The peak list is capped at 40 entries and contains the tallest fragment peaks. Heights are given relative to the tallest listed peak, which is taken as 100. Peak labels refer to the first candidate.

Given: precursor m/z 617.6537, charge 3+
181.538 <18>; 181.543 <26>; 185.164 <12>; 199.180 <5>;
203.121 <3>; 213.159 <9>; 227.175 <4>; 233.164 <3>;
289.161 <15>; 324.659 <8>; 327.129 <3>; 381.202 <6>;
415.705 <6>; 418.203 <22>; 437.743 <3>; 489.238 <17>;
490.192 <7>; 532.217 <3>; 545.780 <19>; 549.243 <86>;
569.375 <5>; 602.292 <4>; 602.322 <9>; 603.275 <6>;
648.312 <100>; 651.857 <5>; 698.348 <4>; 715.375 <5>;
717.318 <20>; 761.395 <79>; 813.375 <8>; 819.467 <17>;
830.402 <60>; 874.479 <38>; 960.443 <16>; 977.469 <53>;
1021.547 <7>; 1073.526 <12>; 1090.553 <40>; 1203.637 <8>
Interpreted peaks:
648.312	y5+
549.243	y4+
761.395	y6+
830.402	b7+
977.469	b8+
1090.553	b9+
874.479	y7+
418.203	y3+
717.318	b6+
960.443	b8-NH3+
289.161	y2+
1073.526	b9-NH3+
185.164	int(IV-CO)
213.159	int(IV)
324.659	y5++
813.375	b7-NH3+
1203.637	b10+
1021.547	y8+
490.192	b4+
603.275	b5+
381.202	y6++
199.180	int(II-CO)
715.375	int(PNYLNL)
602.292	int(PNYLN)
227.175	int(II)
327.129	b3+
437.743	y7++
532.217	y4-NH3+
Candidates:
#1 DPNYLNLFIIVMENR 0.98
Molecular formula: C84H131N21O24S | Calculated mass: 1849.9397 Da | Precursor mass error: -0.2 ppm | Explained intensity: 83% | Bonds covered: 11 of 14 | From protein: Ubiquitin-protein ligase E3A (UBE3A, Q05086) | Position in protein: 280-294 | Taxon: Homo sapiens | Neutral mass: 1849.939 Da | Residues the ladder does not order: D1-N3, N14-R15

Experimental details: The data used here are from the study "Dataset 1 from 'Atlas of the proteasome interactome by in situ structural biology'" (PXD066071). The sample was obtained from Homo sapiens. Recorded for this sample: treatment: in situ SDA crosslinking with UV; fraction: SEC fraction 7. Digestion of the proteins employed trypsin. Run on Orbitrap Eclipse.